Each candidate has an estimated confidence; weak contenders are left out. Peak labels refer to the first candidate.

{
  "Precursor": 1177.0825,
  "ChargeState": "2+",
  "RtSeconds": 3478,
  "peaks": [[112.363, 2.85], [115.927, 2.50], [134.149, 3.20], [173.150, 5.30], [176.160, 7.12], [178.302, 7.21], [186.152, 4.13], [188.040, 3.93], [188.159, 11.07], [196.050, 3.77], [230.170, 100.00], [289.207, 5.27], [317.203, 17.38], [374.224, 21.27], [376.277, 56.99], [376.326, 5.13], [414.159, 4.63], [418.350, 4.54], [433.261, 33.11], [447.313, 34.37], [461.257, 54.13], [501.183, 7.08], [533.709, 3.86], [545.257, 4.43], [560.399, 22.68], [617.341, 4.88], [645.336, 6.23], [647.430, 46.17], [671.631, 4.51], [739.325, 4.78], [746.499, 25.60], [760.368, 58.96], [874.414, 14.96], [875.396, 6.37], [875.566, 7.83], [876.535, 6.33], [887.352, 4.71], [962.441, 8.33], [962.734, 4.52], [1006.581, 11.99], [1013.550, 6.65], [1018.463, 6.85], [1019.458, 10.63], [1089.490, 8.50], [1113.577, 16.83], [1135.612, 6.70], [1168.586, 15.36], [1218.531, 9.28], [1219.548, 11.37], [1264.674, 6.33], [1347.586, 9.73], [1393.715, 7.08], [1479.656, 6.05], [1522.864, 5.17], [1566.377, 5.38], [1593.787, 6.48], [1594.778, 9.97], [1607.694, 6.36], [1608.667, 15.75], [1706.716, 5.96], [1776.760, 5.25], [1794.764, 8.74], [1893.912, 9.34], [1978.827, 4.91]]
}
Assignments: 376.277 (y1), 447.313 (y2), 560.399 (y3), 647.430 (y4), 746.499 (y5), 1006.581 (y7), 1135.612 (y8), 1264.674 (y9), 1593.787 (y13), 317.203 (b1), 374.224 (b2), 461.257 (b3), 645.336 (b5), 760.368 (b6), 874.414 (b7), 1018.463 (b9), 1089.490 (b10), 1218.531 (b11), 1347.586 (b12), 1706.716 (b15), 1776.760 (b16-NH3), 289.207 (a1), 433.261 (a3), 1168.586 (precursor-NH3^2), 414.159 (int. PSDN), 230.170 (whole tag), 1594.778 (y13 13C)
Candidate: (tmt)-SGSPSDNSGAEEMEVSLAK(tmt)
How sure: confident
Other contenders: -
Modifications: a TMT 6/10/11-plex tag on the N-terminus and a TMT 6/10/11-plex tag on K19
Calculated mass: 2352.1521 Da
Precursor mass error: -0.7 ppm
Explained intensity: 71%
Backbone bonds with an ion: 15 of 18
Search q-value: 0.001

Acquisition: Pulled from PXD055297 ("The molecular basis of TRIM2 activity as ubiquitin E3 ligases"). Species listed for the study: Homo sapiens and Mus musculus. Lysis, reduction/alkylation, SP3 trypsin digestion, TMT isobaric labelling, pooling, offline high pH reversed-phase fractionation; nanoLC C18 with DDA on Orbitrap Fusion Lumos, positive mode. Sample conditions: method: TMT isobaric labelling, high pH reversed-phase fractionation, nanoLC-MS/MS DDA; fraction: fraction 7. Proteolysis: trypsin. Ions fragmented via HCD.